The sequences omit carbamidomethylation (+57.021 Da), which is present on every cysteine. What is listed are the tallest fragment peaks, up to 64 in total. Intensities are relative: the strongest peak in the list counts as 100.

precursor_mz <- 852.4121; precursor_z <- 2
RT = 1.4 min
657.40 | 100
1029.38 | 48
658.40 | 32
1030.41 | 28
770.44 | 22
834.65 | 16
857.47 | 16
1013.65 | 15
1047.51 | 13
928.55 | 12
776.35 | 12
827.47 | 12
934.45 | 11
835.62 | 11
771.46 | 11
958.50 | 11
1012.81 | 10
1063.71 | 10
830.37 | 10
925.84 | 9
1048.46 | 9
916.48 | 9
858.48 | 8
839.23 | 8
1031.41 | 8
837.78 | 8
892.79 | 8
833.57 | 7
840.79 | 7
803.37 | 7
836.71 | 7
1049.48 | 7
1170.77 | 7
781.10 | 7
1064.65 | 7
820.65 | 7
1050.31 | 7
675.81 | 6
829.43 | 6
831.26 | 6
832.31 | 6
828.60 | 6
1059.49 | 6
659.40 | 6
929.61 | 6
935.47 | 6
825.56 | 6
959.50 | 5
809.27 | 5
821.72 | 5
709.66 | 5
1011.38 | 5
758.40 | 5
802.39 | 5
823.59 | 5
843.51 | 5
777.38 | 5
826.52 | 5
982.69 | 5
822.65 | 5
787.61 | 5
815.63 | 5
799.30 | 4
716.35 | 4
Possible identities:
1. AAIEEMMASLPAQWR - good, 90%
Modifications: none | Error: -4.4 ppm | Share of listed intensity explained: 43% | Cleavages seen: 5 of 14 | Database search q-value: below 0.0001 | Measured neutral mass: 1702.810 Da | Order not shown by the fragments: A1-M6, P11-R15
Interpreted peaks: 657.40 y(5), 770.44 y(6), 857.47 y(7), 928.55 y(8), 1059.49 y(9), 776.35 b(7), 934.45 b(9), 1047.51 b(10), 758.40 b(7)-H2O, 829.43 b(8)-H2O, 916.48 b(9)-H2O, 658.40 y(5) isotope, 771.46 y(6) isotope, 777.38 b(7) isotope, 858.48 y(7) isotope, 929.61 y(8) isotope, 935.47 b(9) isotope, 1048.46 b(10) isotope

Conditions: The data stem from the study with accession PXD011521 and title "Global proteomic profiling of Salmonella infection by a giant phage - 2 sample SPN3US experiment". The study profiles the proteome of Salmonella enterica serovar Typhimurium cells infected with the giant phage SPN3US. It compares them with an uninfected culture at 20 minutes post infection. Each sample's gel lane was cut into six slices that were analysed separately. Proteins were subjected to digestion with trypsin. Instrument: LTQ Orbitrap Velos. Fragments were measured at unit resolution, so match them within 0.5 m/z.